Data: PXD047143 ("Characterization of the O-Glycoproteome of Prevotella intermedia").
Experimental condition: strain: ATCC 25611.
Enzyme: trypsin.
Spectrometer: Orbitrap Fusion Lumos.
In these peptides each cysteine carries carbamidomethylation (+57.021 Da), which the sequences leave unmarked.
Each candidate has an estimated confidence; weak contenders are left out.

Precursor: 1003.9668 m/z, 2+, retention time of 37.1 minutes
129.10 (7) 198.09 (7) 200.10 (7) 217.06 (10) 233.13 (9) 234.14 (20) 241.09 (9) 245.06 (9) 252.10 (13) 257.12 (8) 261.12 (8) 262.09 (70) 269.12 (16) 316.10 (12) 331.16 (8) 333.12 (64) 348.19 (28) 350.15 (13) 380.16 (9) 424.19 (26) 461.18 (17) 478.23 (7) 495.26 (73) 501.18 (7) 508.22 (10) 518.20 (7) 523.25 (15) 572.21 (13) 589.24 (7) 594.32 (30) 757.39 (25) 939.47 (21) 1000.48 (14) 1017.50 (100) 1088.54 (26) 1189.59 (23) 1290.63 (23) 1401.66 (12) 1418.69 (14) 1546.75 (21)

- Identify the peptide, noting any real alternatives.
  M[Oxidation]NAQGAQTTAPYYVFNSK (confidence 99%)

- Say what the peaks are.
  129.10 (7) [y1-H2O] 198.09 (7) [b2-CH4SO] 200.10 (7) [int(AQ)] 217.06 (10) [n/a] 233.13 (9) [int(PY-CO)] 234.14 (20) [y2] 241.09 (9) [n/a] 245.06 (9) [b2-NH3] 252.10 (13) [n/a] 257.12 (8) [int(AQG)] 261.12 (8) [int(PY)] 262.09 (70) [b2] 269.12 (16) [b3-CH4SO] 316.10 (12) [b3-NH3] 331.16 (8) [y3-NH3] 333.12 (64) [b3] 348.19 (28) [y3] 350.15 (13) [n/a] 380.16 (9) [n/a] 424.19 (26) [int(PYY)] 461.18 (17) [b4] 478.23 (7) [y4-NH3] 495.26 (73) [y4] 501.18 (7) [b5-NH3] 508.22 (10) [n/a] 518.20 (7) [b5] 523.25 (15) [int(PYYV)] 572.21 (13) [b6-NH3] 589.24 (7) [b6] 594.32 (30) [y5] 757.39 (25) [y6] 939.47 (21) [n/a] 1000.48 (14) [y8-NH3] 1017.50 (100) [y8] 1088.54 (26) [y9] 1189.59 (23) [y10] 1290.63 (23) [y11] 1401.66 (12) [y12-NH3] 1418.69 (14) [y12] 1546.75 (21) [y14]

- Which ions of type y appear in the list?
  y2, y3, y4, y5, y6, y8, y9, y10, y11, y12 and y14.

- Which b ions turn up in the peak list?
  b2, b3, b4, b5 and b6.

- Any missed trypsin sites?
  Count: 0.

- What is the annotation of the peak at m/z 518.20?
  Ion: b5. m/z: 518.20. Corresponds to the first 5 residues (MNAQG), charge 1+.